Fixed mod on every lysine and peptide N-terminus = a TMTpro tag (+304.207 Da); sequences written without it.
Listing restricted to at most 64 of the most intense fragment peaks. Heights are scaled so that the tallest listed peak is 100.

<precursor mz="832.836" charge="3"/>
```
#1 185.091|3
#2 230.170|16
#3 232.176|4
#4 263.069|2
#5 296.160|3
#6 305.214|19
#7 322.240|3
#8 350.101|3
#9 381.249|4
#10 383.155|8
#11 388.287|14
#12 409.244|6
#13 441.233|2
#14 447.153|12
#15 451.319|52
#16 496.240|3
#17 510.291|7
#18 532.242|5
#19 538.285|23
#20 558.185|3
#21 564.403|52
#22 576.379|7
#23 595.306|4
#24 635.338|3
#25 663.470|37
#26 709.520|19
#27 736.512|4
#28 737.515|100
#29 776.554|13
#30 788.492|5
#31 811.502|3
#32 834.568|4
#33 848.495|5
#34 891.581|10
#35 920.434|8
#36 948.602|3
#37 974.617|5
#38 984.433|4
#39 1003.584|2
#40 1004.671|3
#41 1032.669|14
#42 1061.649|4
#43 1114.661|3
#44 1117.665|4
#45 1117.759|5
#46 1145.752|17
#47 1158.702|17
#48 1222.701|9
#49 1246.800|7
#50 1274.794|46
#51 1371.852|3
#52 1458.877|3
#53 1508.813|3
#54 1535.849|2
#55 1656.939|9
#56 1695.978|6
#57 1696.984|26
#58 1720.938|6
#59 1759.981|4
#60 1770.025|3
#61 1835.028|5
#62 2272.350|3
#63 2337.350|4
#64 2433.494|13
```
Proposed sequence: KPPTLEPSM(ox)DIVLK
Match probability: 99%
Mods: oxidation on M9 | Chemical formula: C95[13C]21H197N19[15N]6O31S | Calculated monoisotopic mass: 2495.4855 Da | Bonds covered: 12 of 13 | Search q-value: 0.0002 | Protein's organism: Mus musculus | Residues the ladder does not order: P3-T4
Identified fragments:
737.515	b1
451.319	y1
564.403	y2
1274.794	b6
663.470	y3
538.285	internal PPTLE
305.214	whole tag
709.520	a1
1158.702	y8-CH4SO
1145.752	b5
1032.669	b4
776.554	y4
447.153	internal PSM(ox)D
891.581	y5
1222.701	y8
1656.939	b10-CH4SO
1246.800	a6
1695.978	y13-CH4SO
1720.938	b10
409.244	internal PPTL
1117.759	a5
974.617	y6-CH4SO
1759.981	y13
1061.649	y7-CH4SO
834.568	b2
296.160	internal PPT
1458.877	b8
185.091	internal PS
811.502	prec-CH4SO+++
1004.671	a4
350.101	internal SM(ox)D
1770.025	b11-CH4SO
635.338	internal PPTLEP
1371.852	b7
263.069	internal M(ox)D
441.233	internal PTLE

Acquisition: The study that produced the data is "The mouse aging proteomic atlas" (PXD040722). Taxon: Mus musculus. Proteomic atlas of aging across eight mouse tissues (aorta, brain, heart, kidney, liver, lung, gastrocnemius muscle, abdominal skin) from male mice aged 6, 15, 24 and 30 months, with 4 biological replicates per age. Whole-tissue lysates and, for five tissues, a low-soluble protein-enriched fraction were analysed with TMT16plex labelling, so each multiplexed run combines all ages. Conditions of this sample: strain: C57BL/6J; genotype: wild type; mixed in run: ages 6, 15, 24 and 30 months. Cleavage enzyme: trypsin. Spectra were acquired on Orbitrap Fusion Lumos.